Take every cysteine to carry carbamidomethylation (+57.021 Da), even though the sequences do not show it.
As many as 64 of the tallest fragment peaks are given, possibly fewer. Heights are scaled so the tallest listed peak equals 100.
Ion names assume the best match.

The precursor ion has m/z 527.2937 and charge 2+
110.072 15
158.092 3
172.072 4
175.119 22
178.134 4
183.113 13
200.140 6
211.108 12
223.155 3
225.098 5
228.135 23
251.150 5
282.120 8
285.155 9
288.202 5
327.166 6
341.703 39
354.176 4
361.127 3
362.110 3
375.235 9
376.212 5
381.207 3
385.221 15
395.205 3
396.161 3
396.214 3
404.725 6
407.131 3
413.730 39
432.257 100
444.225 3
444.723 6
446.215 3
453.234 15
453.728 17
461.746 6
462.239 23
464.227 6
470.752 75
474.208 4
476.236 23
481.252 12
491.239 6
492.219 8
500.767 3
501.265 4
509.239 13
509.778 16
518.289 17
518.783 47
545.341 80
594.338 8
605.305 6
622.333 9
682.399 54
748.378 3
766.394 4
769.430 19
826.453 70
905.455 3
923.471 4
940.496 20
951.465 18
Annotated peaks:
175.119,y(1) +R
288.202,y(2) +L
375.235,y(3) +S
432.257,y(4) +G
545.341,y(5) +L
682.399,y(6) +H
341.703,y(6)²⁺
769.430,y(7) +S
385.221,y(7)²⁺
826.453,y(8) +G
413.730,y(8)²⁺
940.496,y(9) +N
470.752,y(9)²⁺
228.135,b(2) +LN
285.155,b(3) +G
622.333,b(6) +SHL
158.092,y(1)-NH3
376.212,y(7)-H2O²⁺
404.725,y(8)-H2O²⁺
923.471,y(9)-NH3
461.746,y(9)-H2O²⁺
462.239,y(9)-NH3²⁺
211.108,b(2)-NH3
354.176,b(4)-H2O
491.239,b(5)-H2O
492.219,b(5)-NH3
605.305,b(6)-NH3
748.378,b(8)-H2O
200.140,a(2)
594.338,a(6)
518.289,precursor-H2O²⁺
518.783,precursor-NH3²⁺
172.072,int(NG)
223.155,int(HL-CO)
225.098,int(SH)
251.150,int(HL)
282.120,int(GSH)
395.205,int(GSHL)
396.161,int(NGSH)
110.072,imm. H
Peptide matches:
- LNGSHLGSLR (99%)
Elemental formula: C44H76N16O14
Precursor mass error: +0.1 ppm
Source protein: Leucine-rich repeat-containing protein 56 (LRRC56, Q8IYG6)
Protein positions: 100-109
Organism: Homo sapiens
Neutral mass: 1052.573 Da

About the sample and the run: Species sampled: Homo sapiens. Proteolytic enzyme: trypsin. Note that fragmentation was by HCD.